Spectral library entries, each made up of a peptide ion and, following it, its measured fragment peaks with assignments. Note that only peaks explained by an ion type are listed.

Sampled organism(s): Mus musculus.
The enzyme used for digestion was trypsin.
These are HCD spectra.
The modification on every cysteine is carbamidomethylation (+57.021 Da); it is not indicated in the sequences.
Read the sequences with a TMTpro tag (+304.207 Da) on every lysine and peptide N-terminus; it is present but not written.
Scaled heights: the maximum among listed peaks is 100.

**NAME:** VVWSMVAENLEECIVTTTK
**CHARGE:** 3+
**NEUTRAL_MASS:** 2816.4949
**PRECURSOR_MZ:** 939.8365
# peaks
> 243.133	20 <int. LE>
> 246.127	26 <int. CI-CO>
> 274.122	15 <int. CI>
> 315.130	17 <int. AEN>
> 404.282	38 <b1>
> 451.319	100 <y1>
> 503.350	62 <b2>
> 552.366	79 <y2>
> 653.414	37 <y3>
> 689.427	25 <b3>
> 754.461	100 <y4>
> 758.451	45 <b4-H2O>
> 776.459	56 <b4>
> 853.527	44 <y5>
> 889.490	21 <b5-H2O>
> 907.500	90 <b5>
> 1006.569	77 <b6>
> 1077.607	36 <b7>
> 1206.648	45 <b8>
Probability correct: 99%

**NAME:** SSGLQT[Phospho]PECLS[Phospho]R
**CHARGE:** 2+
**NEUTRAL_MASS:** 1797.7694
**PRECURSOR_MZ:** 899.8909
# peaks
> 175.119	9 <y1>
> 305.214	15 <cleaved tag>
> 357.224	8 <y3-H3PO4>
> 392.246	10 <b1>
> 479.278	6 <b2>
> 517.254	20 <y4-H3PO4>
> 536.299	9 <b3>
> 621.388	10 <a4>
> 649.383	20 <b4>
> 743.349	100 <y6-H3PO4>
> 777.441	14 <b5>
> 841.328	5 <y6>
> 850.902	25 <prec-H3PO4^2+>
> 860.477	72 <b6-H3PO4>
> 958.452	12 <b6>
Probability correct: 99%

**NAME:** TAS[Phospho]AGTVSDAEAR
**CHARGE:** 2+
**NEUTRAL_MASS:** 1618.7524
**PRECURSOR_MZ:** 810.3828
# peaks
> 158.092	4 <y1-NH3>
> 175.118	19 <y1>
> 229.129	6 <y2-NH3>
> 246.155	28 <y2>
> 305.213	10 <cleaved tag>
> 378.266	3 <a1>
> 406.261	11 <b1>
> 446.234	48 <y4>
> 477.297	9 <b2>
> 546.319	8 <b3-H3PO4>
> 617.357	4 <b4-H3PO4>
> 648.295	5 <y6>
> 674.376	6 <b5-H3PO4>
> 761.393	100 <prec-H3PO4^2+>
> 775.425	5 <b6-H3PO4>
> 801.374	5 <prec-H2O^2+>
> 905.427	7 <y9>
> 976.468	11 <y10>
> 1045.489	6 <y11-H3PO4>
> 1076.550	11 <b9-H3PO4>
> 1116.523	10 <y12-H3PO4>
> 1147.584	5 <b10-H3PO4>
Probability correct: 99%

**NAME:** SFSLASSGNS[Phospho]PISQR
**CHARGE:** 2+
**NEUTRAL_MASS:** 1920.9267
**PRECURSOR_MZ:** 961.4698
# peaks
> 158.092	4 <y1-NH3>
> 175.119	27 <y1>
> 286.151	5 <y2-NH3>
> 303.177	12 <y2>
> 305.214	14 <cleaved tag>
> 364.251	6 <a1>
> 372.199	4 <y3-H2O>
> 373.182	10 <y3-NH3>
> 390.209	24 <y3>
> 392.246	31 <b1>
> 511.320	8 <a2>
> 539.314	16 <b2>
> 582.333	10 <y5-H2O>
> 583.319	7 <y5-NH3>
> 600.345	100 <y5>
> 608.336	5 <b3-H2O>
> 626.346	25 <b3>
> 669.366	8 <y6-H3PO4>
> 711.434	7 <a4>
> 721.419	6 <b4-H2O>
> 739.430	17 <b4>
> 810.467	20 <b5>
> 840.432	5 <y8-H3PO4>
> 897.498	10 <b6>
> 927.461	8 <y9-H3PO4>
> 1014.492	8 <y10-H3PO4>
> 1015.494	9 <y10-H3PO4 13C>
> 1085.530	6 <y11-H3PO4>
> 1155.595	5 <b9>
> 1224.616	9 <b10-H3PO4>
Probability correct: 99%

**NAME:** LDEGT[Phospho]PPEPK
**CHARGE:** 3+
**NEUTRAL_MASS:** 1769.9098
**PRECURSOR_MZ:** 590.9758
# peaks
> 167.118	2 <int. PP-CO>
> 195.112	6 <int. PP>
> 199.107	7 <int. PE-CO>
> 227.102	10 <int. PE>
> 274.689	21 <y2^2+>
> 305.214	10 <cleaved tag>
> 324.155	8 <int. PPE>
> 378.732	2 <y4-H2O^2+>
> 387.737	2 <y4^2+>
> 390.303	4 <a1>
> 418.298	12 <b1>
> 436.263	19 <y5^2+>
> 451.319	30 <y1>
> 533.324	34 <b2>
> 548.371	100 <y2>
> 634.372	5 <a3>
> 659.403	10 <y3-H2O>
> 662.366	20 <b3>
> 677.413	6 <y3>
> 701.377	2 <b4-H2O>
> 719.387	18 <b4>
> 774.466	23 <y4>
> 802.424	57 <b5-H3PO4>
> 899.476	3 <b6-H3PO4>
> 1125.569	2 <b8-H3PO4>
Probability correct: 99%

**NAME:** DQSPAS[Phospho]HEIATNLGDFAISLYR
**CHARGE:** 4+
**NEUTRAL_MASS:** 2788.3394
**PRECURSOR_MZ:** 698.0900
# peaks
> 110.071	12 <immonium H>
> 120.081	83 <immonium F>
> 136.075	12 <immonium Y>
> 158.092	6 <y1-NH3>
> 175.119	24 <y1>
> 201.123	8 <int. IS>
> 216.097	6 <int. QS>
> 286.139	6 <int. LGD>
> 305.214	9 <cleaved tag>
> 321.155	22 <y2-NH3>
> 338.182	12 <y2>
> 420.241	20 <b1>
> 451.266	15 <y3>
> 505.254	24 <b7-H3PO4^2+>
> 538.297	84 <y4>
> 548.299	15 <b2>
> 569.775	100 <b8-H3PO4^2+>
> 618.763	43 <b8^2+>
> 626.317	55 <b9-H3PO4^2+>
> 635.330	27 <b3>
> 651.381	87 <y5>
> 661.835	45 <b10-H3PO4^2+>
> 675.305	30 <b9^2+>
> 710.823	22 <b10^2+>
> 712.359	7 <b11-H3PO4^2+>
> 722.418	64 <y6>
> 752.342	25 <b11-H2O^2+>
> 769.380	28 <b12-H3PO4^2+>
> 769.881	32 <b12-H3PO4^2+ 13C>
> 803.419	10 <b5>
> 809.363	11 <b12-H2O^2+>
> 809.863	13 <b12-NH3^2+>
> 818.368	17 <b12^2+>
> 825.922	8 <b13-H3PO4^2+>
> 826.423	10 <b13-H3PO4^2+ 13C>
> 869.486	33 <y7>
> 872.441	13 <b6-H3PO4>
> 911.946	19 <b15-H3PO4^2+>
> 912.447	26 <b15-H3PO4^2+ 13C>
> 960.934	9 <b15^2+>
> 984.512	18 <y8>
> 1041.533	30 <y9>
Probability correct: 98%